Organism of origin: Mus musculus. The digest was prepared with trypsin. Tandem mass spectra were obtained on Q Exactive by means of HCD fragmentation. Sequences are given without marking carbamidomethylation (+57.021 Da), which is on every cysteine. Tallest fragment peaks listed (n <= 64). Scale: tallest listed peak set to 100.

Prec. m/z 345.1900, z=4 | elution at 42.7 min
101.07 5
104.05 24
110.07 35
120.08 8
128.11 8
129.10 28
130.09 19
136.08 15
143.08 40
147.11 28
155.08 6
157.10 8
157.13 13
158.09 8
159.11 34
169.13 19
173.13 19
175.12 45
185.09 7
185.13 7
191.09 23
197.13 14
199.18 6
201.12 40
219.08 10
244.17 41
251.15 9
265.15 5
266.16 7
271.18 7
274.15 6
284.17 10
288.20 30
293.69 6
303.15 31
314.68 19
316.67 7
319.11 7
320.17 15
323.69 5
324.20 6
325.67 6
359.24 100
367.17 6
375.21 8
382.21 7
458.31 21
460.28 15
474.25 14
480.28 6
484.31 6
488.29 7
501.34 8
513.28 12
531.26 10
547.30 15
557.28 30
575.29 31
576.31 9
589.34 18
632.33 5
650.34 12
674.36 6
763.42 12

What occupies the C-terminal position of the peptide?
Lysine (K)

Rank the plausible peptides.
ISMSPVLHTQHK (prob. 99%)

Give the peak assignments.
147.11 -> y1, 284.17 -> y2, 513.28 -> y4, 650.34 -> y5, 325.67 -> y5²⁺, 763.42 -> y6, 382.21 -> y6²⁺, 480.28 -> y8²⁺, 201.12 -> b2, 129.10 -> y1-H2O, 130.09 -> y1-NH3, 266.16 -> y2-H2O, 632.33 -> y5-H2O, 316.67 -> y5-H2O²⁺, 173.13 -> a2, 367.17 -> internal HTQ, 101.07 -> imm Q, 104.05 -> imm M, 110.07 -> imm H
Probable second peptide in the scan: YRPGTVALR (3+, m/z 344.87): 175.12 -> y1, 288.20 -> y2, 320.17 -> b2, 359.24 -> y3, 458.31 -> y4, 474.25 -> b4, 575.29 -> b5, 674.36 -> b6